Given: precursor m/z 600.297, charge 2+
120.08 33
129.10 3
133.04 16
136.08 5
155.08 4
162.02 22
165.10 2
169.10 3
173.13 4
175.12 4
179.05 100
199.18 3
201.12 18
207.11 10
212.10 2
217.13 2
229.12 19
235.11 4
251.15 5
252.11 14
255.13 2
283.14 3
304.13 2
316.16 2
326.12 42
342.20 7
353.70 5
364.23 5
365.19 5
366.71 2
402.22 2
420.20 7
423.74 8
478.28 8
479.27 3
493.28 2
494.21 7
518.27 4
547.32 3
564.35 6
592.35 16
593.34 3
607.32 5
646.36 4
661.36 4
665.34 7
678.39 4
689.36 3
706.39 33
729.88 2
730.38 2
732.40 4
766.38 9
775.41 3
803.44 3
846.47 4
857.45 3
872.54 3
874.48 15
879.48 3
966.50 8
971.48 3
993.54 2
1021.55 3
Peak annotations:
| m/z | ion |
|---|---|
| 179.05 | y1 +C[+57.0215] |
| 326.12 | y2 +F |
| 494.21 | y4 +PA |
| 971.48 | y8 |
| 229.12 | b2 +VE |
| 342.20 | b3 +L |
| 592.35 | b5 +LH |
| 706.39 | b6 +N |
| 353.70 | b6²⁺ |
| 803.44 | b7 +P |
| 402.22 | b7²⁺ |
| 874.48 | b8 +A |
| 1021.55 | b9 +F |
| 689.36 | b6-NH3 |
| 857.45 | b8-NH3 |
| 201.12 | a2 |
| 564.35 | a5 |
| 678.39 | a6 |
| 993.54 | a9 |
| 169.10 | int. PA |
| 212.10 | int. NP |
| 251.15 | int. LH |
| 252.11 | int. HN |
| 283.14 | int. NPA |
| 316.16 | int. PAF |
| 364.23 | int. LLH |
| 365.19 | int. LHN |
| 420.20 | int. HNPA |
| 478.28 | int. LLHN |
| 493.28 | int. ELLH |
| 120.08 | F immonium |
| 133.04 | C(cam) immonium |
Peptide matches:
#1 VELLHNPAFC[+57.0215]	very high, 99%
Modified residues: carbamidomethylation on C10
Monoisotopic mass: 1198.5805 Da
Protein match: Complement C3 (C3, P01024)
Position in protein: 864-873
Taxon: Homo sapiens
Neutral mass: 1198.579 Da
Peptide ends: one end was not made by the enzyme
Order taken from the database: V1-E2, L4-H5

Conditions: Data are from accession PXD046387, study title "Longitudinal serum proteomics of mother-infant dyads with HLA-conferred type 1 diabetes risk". Organism of origin: Homo sapiens. Sample conditions: material: cord blood serum; clinical group: HLA-conferred type 1 diabetes risk; time: birth. Digested with trypsin. Spectra from Q Exactive HF, fragmentation method HCD.